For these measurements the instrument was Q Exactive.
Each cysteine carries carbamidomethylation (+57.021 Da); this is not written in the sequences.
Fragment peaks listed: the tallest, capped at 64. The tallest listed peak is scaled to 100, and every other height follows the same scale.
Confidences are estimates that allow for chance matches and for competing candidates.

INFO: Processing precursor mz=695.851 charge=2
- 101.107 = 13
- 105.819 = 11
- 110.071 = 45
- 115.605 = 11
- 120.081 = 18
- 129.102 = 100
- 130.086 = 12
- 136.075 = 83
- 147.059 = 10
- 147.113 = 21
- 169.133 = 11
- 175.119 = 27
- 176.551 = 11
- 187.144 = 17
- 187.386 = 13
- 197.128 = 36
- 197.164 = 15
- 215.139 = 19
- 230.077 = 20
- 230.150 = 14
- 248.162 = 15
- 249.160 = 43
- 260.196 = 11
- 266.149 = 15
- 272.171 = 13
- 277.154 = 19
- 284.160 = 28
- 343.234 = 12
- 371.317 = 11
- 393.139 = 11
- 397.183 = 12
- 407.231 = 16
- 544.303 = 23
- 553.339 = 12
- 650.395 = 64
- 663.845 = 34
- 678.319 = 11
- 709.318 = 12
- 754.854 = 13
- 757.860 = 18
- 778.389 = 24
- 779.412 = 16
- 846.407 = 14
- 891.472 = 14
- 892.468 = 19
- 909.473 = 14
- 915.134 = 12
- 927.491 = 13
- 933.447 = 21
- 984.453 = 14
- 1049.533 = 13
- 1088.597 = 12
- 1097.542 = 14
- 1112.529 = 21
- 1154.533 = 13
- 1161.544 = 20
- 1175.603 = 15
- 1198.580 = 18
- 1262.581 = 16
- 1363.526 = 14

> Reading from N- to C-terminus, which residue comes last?
Lysine [K].

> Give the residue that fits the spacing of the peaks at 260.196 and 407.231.
They sit 147.035 apart, and that matches methionine (M) with oxidation (residue mass 147.035).

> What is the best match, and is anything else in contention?
KTLDSFYEM[Oxidation]LK (firm, 99%)

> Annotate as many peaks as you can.
a1: 101.11
imm(F): 120.08
y1-H2O: 129.10
y1-NH3: 130.09
imm(Y): 136.08
y1: 147.11
b2: 230.15
y2: 260.20
b3: 343.23
y3: 407.23
parent-CH4SO²⁺: 663.85
y6: 846.41
y7: 933.45
b8: 984.45
y9-CH4SO: 1097.54
y9: 1161.54
y10: 1262.58

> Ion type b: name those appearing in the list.
b2, b3 and b8.

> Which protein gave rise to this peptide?
Inositol 1,4,5-trisphosphate receptor-interacting protein (ITPRIP, Q8IWB1), residues 515 to 525.

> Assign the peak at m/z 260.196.
At m/z 260.196 the ion is y2, which denotes the last 2 residues (LK), charge 1+.